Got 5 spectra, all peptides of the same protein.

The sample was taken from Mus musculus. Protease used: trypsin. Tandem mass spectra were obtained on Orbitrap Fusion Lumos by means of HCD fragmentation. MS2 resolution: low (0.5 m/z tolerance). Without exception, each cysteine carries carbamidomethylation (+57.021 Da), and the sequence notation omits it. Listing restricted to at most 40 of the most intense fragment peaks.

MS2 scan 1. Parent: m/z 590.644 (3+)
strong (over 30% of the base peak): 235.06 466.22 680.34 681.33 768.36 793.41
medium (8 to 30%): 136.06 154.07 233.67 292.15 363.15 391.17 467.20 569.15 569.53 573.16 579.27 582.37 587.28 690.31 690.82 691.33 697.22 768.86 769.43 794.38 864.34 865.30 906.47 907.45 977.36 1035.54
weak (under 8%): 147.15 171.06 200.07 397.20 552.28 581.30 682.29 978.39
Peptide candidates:
1. SM(ox)GVSSGLELITLPHGR | 0.99
Annotated peaks: 466.22 [y4]; 233.67 [y4++]; 579.27 [y5]; 680.34 [y6]; 793.41 [y7]; 397.20 [y7++]; 906.47 [y8]; 1035.54 [y9]; 690.31 [y13++]; 768.36 [y15++]; 235.06 [b2]; 292.15 [b3]; 391.17 [b4]; 864.34 [b9]; 977.36 [b10]; 587.28 [b12-H2O++]; 363.15 [a4]; 467.20 [y4 iso1]; 681.33 [y6 iso1]; 794.38 [y7 iso1]; 865.30 [b9 iso1]; 907.45 [y8 iso1]; 978.39 [b10 iso1]

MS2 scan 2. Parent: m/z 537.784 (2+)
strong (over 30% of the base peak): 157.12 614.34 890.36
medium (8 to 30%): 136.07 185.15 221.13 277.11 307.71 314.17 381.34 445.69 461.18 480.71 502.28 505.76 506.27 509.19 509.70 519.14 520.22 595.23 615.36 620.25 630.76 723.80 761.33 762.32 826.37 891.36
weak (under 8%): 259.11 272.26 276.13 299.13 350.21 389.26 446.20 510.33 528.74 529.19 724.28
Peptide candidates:
1. ALEM(ox)PQITR | 0.99
Annotated peaks: 276.13 [y2]; 389.26 [y3]; 614.34 [y5]; 307.71 [y5++]; 761.33 [y6]; 381.34 [y6++]; 890.36 [y7]; 445.69 [y7++]; 502.28 [y8++]; 185.15 [b2]; 314.17 [b3]; 461.18 [b4]; 157.12 [a2]; 528.74 [precursor-H2O++]; 615.36 [y5 iso1]; 762.32 [y6 iso1]; 891.36 [y7 iso1]

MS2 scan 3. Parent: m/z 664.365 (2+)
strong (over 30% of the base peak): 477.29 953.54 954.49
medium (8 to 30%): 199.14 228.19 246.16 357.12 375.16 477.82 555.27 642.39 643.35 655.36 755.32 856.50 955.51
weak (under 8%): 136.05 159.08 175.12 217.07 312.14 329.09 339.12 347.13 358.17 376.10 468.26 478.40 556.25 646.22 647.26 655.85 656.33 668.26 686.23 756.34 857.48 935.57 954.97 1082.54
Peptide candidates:
1. TGSEPTLSPALVR | 0.99
Annotated peaks: 175.12 [y1]; 642.39 [y6]; 856.50 [y8]; 953.54 [y9]; 477.29 [y9++]; 1082.54 [y10]; 159.08 [b2]; 246.16 [b3]; 375.16 [b4]; 686.23 [b7]; 935.57 [y9-H2O]; 468.26 [y9-H2O++]; 228.19 [b3-H2O]; 357.12 [b4-H2O]; 668.26 [b7-H2O]; 347.13 [a4]; 555.27 [y5 or b6-H2O]; 755.32 [b8-H2O or y7]; 655.36 [precursor-H2O++]; 358.17 [b4-H2O iso1]; 376.10 [b4 iso1]; 643.35 [y6 iso1]; 857.48 [y8 iso1]; 954.49 [y9 iso1]

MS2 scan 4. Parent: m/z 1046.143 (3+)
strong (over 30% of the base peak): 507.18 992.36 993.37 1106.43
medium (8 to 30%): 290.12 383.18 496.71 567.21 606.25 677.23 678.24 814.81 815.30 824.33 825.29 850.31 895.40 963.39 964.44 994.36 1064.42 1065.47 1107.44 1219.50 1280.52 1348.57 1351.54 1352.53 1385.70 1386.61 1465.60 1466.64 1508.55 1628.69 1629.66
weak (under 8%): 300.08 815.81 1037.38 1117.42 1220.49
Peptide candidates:
1. TPPSPSPWLTSEANYCELNPAFAVGCDR | 0.99
Annotated peaks: 290.12 [y2]; 507.18 [y4]; 606.25 [y5]; 677.23 [y6]; 824.33 [y7]; 895.40 [y8]; 992.36 [y9]; 496.71 [y9++]; 1106.43 [y10]; 1219.50 [y11]; 1348.57 [y12]; 1508.55 [y13]; 1037.38 [y18++]; 383.18 [b4]; 567.21 [b6]; 850.31 [b8]; 963.39 [b9]; 1064.42 [b10]; 1280.52 [b12]; 1351.54 [b13]; 1465.60 [b14]; 1628.69 [b15]; 814.81 [b15++]; 678.24 [y6 iso1]; 825.29 [y7 iso1]; 964.44 [b9 iso1]; 1065.47 [b10 iso1]; 1107.44 [y10 iso1]; 1220.49 [y11 iso1]; 1352.53 [b13 iso1]; 1466.64 [b14 iso1]; 1629.66 [b15 iso1]

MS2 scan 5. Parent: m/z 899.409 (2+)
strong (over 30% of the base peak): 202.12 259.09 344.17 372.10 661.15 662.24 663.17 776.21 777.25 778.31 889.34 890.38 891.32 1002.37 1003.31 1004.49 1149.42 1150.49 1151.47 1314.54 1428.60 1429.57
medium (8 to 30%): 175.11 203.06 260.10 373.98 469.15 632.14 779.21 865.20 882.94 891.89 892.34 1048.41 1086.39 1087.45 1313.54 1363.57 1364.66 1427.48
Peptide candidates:
1. NSGINYM(ox)ILDGDDQAR | 0.99
Annotated peaks: 175.11 [y1]; 373.98 [y3]; 661.15 [y6]; 776.21 [y7]; 889.34 [y8]; 1002.37 [y9]; 1149.42 [y10]; 202.12 [b2]; 259.09 [b3]; 372.10 [b4]; 469.15 [b5-NH3]; 632.14 [b6-NH3]; 778.31 [b7-H2O]; 890.38 [precursor-H2O++]

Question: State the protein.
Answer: Breast cancer anti-estrogen resistance protein 3 homolog (Bcar3, Q9QZK2).

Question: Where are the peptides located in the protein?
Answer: TGSEPTLSPALVR (363-375), TPPSPSPWLTSEANYCELNPAFAVGCDR (410-437), NSGINYMILDGDDQAR (465-480), SMGVSSGLELITLPHGR (571-587), ALEMPQITR (648-656).

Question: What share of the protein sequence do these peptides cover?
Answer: 10% of the protein: 83 of 820 residues.